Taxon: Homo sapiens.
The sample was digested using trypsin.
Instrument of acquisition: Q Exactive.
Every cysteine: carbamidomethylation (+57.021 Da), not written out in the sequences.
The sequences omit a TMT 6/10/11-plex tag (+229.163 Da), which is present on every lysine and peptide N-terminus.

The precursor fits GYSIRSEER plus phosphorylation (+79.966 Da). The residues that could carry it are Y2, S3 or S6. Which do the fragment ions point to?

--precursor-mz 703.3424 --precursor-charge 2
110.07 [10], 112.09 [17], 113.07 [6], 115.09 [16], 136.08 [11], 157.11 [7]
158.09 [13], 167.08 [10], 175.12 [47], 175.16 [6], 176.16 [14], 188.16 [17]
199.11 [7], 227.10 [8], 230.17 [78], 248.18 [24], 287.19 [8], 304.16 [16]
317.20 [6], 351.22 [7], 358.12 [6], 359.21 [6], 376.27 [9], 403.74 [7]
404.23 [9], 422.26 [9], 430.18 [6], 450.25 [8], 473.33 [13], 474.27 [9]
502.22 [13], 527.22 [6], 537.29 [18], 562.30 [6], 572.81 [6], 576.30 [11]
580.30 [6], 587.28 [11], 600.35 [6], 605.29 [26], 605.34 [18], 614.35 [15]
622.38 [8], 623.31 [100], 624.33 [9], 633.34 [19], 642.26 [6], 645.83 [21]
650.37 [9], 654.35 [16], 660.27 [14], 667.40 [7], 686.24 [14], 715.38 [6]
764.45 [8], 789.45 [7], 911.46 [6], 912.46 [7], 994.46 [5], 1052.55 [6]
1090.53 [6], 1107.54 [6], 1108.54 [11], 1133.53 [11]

b5 2+ at 403.74, b3 at 537.29 and b4 at 650.37: consistent with S6, not with S3. Checked against b2 at 450.25, b3 at 537.29 and b4 at 650.37: S6 fits, no fit for Y2. It sits on S6: GYSIRS(+79.97)EER.

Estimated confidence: 90%
Annotated peaks: 175.12 y1, 304.16 y2, 287.19 b1, 450.25 b2, 537.29 b3, 650.37 b4, 403.74 b5 2+, 157.11 y1-H2O, 158.09 y1-NH3, 502.22 y4-H3PO4, 789.45 b5-NH3, 422.26 a2, 622.38 a4, 654.35 prec-H3PO4 2+, 112.09 Imm-R-NH3, 136.08 Imm-Y, 230.17 tag ion